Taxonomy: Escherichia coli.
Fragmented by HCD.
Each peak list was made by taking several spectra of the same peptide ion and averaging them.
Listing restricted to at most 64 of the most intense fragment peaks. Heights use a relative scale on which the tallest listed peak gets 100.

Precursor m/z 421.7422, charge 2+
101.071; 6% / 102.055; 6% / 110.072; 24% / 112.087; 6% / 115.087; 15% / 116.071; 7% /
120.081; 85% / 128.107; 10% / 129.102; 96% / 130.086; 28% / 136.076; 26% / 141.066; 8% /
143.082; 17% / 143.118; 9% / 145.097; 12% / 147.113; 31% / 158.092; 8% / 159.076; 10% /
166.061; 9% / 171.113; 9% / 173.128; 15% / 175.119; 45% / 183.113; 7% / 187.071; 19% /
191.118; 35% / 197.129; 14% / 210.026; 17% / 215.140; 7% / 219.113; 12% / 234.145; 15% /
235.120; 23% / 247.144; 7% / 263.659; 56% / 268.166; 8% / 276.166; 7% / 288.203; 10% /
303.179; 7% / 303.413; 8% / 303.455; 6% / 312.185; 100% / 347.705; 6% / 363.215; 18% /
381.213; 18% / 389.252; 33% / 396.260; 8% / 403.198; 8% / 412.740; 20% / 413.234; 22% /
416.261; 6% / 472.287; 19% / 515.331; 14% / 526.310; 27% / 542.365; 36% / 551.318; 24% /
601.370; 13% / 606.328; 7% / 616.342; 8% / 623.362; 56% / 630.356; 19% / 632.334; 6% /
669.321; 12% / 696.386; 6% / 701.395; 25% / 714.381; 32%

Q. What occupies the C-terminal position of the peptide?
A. Lysine, written K.

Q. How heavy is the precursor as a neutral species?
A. Take the m/z, subtract 1.00728, multiply what remains by 2, and you get 841.470 Da.

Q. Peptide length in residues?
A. Length: 7 residues.

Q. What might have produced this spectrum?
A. KYAVFSK
Conf.: almost certain
Runners-up: nothing close

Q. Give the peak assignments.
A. 147.113 y1 +K; 234.145 y2 +S; 381.213 y3 +F; 551.318 y5 +AV; 276.166 y5++; 714.381 y6 +Y; 129.102 y1-H2O; 130.086 y1-NH3; 412.740 parent-H2O++; 413.234 parent-NH3++; 120.081 Imm-F; 136.076 Imm-Y

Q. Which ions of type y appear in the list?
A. y1, y2, y3, y5 and y6.

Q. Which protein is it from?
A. tRNA-modifying protein YgfZ (ygfZ, P0ADE8), residues 100 to 106.

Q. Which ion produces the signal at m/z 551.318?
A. The ion y5 gives the peak at m/z 551.318; it corresponds to the last 5 residues (AVFSK), charge 1+.